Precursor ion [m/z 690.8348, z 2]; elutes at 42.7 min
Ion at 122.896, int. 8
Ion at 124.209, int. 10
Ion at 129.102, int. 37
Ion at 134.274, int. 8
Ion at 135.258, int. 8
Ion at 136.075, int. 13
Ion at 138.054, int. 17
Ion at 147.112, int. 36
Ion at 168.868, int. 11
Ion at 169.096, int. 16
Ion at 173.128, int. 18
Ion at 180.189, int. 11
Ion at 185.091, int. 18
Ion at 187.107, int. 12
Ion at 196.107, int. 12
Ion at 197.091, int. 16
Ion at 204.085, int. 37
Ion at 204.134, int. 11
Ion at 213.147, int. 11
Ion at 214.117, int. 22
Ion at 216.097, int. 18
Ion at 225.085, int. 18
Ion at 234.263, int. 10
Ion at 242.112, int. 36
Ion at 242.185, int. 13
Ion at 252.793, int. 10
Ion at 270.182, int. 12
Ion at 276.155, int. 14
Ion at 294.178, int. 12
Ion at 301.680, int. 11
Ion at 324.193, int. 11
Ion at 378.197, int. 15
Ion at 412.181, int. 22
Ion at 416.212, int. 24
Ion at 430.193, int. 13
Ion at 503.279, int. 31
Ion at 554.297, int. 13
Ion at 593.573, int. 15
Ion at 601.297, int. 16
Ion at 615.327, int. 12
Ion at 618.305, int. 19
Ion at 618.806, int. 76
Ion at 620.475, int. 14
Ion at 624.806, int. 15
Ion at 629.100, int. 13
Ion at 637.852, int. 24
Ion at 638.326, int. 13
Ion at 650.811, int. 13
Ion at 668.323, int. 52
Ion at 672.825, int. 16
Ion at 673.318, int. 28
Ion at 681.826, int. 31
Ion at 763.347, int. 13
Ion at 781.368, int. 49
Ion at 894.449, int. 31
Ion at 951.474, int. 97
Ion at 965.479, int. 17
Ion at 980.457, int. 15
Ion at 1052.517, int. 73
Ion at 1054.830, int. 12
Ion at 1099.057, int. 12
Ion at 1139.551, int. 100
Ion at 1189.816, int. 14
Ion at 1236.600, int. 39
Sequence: [Carbamidomethyl]-SPSTGLYDNLEK (80%)
Ions assigned:
147.112: y1 +K
276.155: y2 +E
503.279: y4 +NL
618.305: y5 +D
781.368: y6 +Y
894.449: y7 +L
951.474: y8 +G
1052.517: y9 +T
1139.551: y10 +S
1236.600: y11 +P
618.806: y11 2+
242.112: b2 +[Carbamidomethyl]-SP
430.193: b4 +ST
763.347: b7 +GLY
129.102: y1-H2O
412.181: b4-H2O
214.117: a2
681.826: precursor-H2O 2+
185.091: internal-PS
136.075: imm. Y

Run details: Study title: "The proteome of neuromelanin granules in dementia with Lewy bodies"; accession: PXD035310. Material from Homo sapiens was analysed. Digestion enzyme: trypsin. Fragmentation was carried out by HCD, with Orbitrap Fusion Lumos as the instrument.